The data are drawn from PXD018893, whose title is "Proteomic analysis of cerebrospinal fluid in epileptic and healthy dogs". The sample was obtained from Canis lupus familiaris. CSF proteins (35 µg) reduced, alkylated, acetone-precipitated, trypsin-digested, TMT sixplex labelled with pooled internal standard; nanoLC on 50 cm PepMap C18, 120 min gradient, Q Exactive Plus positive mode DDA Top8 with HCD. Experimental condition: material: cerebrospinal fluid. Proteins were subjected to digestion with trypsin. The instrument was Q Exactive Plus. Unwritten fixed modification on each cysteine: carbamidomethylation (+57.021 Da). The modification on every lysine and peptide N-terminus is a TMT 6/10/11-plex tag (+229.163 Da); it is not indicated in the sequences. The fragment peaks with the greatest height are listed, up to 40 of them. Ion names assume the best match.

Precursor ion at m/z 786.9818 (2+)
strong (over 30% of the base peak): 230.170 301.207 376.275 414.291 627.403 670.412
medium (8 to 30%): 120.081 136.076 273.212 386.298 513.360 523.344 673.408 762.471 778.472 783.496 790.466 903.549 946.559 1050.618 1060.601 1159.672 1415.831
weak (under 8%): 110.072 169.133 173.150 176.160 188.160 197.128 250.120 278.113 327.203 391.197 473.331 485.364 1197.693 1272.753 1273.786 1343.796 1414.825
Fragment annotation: immonium F 120.081, immonium Y 136.076, intact tag 230.170, int. NY-CO 250.120, a(1) 273.212, int. NY 278.113, b(1) 301.207, int. LVN 327.203, y(1) 376.275, a(2) 386.298, int. NYI 391.197, b(2) 414.291, a(3) 485.364, b(3) 513.360, y(2) 523.344, b(4) 627.403, y(3) 670.412, a(5) 762.471, prec-NH3^2+ 778.472, y(4) 783.496, b(5) 790.466, b(6) 903.549, y(5) 946.559, b(7) 1050.618, y(6) 1060.601, y(7) 1159.672, b(8) 1197.693, y(8) 1272.753
Peptide: ALVNYIFFK
Posterior probability: 99%
Other possibilities: none close
Formula: C73[13C]8H123N13[15N]2O16
Calculated mass: 1571.9481 Da
Intensity explained: 87%
Cleavages seen: 8 of 8
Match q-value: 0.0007
Observed mass: 1571.949 Da